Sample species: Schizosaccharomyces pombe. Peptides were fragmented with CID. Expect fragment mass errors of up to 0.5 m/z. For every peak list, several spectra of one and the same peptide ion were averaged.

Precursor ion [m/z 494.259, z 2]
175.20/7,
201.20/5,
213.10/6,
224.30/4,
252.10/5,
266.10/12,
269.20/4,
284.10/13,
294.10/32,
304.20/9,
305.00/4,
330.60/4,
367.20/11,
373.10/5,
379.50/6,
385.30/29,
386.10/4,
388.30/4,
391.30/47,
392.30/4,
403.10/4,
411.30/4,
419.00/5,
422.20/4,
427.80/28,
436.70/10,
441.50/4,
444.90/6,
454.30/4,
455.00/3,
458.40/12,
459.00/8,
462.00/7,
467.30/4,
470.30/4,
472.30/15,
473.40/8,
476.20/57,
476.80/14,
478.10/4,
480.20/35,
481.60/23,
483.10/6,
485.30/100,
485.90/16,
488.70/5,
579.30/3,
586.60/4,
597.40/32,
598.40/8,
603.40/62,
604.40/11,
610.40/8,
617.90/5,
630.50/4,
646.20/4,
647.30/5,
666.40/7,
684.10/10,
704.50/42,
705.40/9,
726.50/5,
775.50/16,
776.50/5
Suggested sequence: DPATLVSER - 99%
Formula: C41H70N12O16; Explained intensity: 58%; Protein: eIF-2-alpha kinase activator gcn1 (gcn1, Q10105); Organism: Schizosaccharomyces pombe; Residues the ladder does not order: D1-P2, L5-V6
Peak labels:
175.20/7 y1,
201.20/5 unknown,
213.10/6 b2,
224.30/4 unknown,
252.10/5 unknown,
266.10/12 b3-H2O,
269.20/4 unknown,
284.10/13 b3,
294.10/32 unknown,
304.20/9 y2,
305.00/4 unknown,
330.60/4 unknown,
367.20/11 b4-H2O,
373.10/5 unknown,
379.50/6 unknown,
385.30/29 b4,
386.10/4 b4 13C,
388.30/4 y7^2,
391.30/47 y3,
392.30/4 y3 13C,
403.10/4 unknown,
411.30/4 unknown,
419.00/5 unknown,
422.20/4 unknown,
427.80/28 y8-H2O^2,
436.70/10 unknown,
441.50/4 unknown,
444.90/6 unknown,
454.30/4 unknown,
455.00/3 unknown,
458.40/12 unknown,
459.00/8 unknown,
462.00/7 unknown,
467.30/4 unknown,
470.30/4 a5,
472.30/15 y4-H2O,
473.40/8 unknown,
476.20/57 unknown,
476.80/14 unknown,
478.10/4 unknown,
480.20/35 unknown,
481.60/23 unknown,
483.10/6 unknown,
485.30/100 p-H2O^2,
485.90/16 unknown,
488.70/5 unknown,
579.30/3 b6-H2O,
586.60/4 unknown,
597.40/32 b6,
598.40/8 b6 13C,
603.40/62 y5,
604.40/11 y5 13C,
610.40/8 unknown,
617.90/5 unknown,
630.50/4 unknown,
646.20/4 unknown,
647.30/5 unknown,
666.40/7 b7-H2O,
684.10/10 unknown,
704.50/42 y6,
705.40/9 y6 13C,
726.50/5 unknown,
775.50/16 y7,
776.50/5 y7 13C